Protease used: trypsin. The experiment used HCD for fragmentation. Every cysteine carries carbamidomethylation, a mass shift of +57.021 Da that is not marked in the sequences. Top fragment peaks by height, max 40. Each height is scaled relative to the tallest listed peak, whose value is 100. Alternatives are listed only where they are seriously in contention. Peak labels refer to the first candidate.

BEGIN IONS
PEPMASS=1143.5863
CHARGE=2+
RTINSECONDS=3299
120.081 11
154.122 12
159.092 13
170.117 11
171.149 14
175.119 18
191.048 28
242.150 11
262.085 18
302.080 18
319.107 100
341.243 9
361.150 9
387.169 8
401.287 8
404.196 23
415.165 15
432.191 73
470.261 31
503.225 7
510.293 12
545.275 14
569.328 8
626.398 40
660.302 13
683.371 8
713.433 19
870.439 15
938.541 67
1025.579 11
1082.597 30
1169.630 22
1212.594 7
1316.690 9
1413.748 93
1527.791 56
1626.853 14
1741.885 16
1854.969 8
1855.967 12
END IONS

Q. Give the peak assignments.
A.
  120.08 immonium F
  175.12 y1
  191.05 b1
  242.15 internal QL
  262.09 b2
  319.11 b3
  401.29 y3
  404.20 a4
  432.19 b4
  545.28 b5
  626.40 y5
  660.30 b6
  713.43 y6
  938.54 y8
  1025.58 y9
  1082.60 y10
  1169.63 y11
  1316.69 y12
  1413.75 y13
  1527.79 y14
  1626.85 y15
  1741.89 y16
  1854.97 y17
  1855.97 y17 iso1

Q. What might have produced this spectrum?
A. (+43.01)-M(+15.99)AGILDVNPFSGSPQSPQLIR (90%)

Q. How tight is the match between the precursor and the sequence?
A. Taking 1143.5810 as the calculated m/z, the error equals +4.6 ppm.

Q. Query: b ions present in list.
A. b1, b2, b3, b4, b5 and b6.

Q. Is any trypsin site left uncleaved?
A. Count: 0.

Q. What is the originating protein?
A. Nucleoporin NDC1 (Ndc1, Q8VCB1), residues 458 to 478.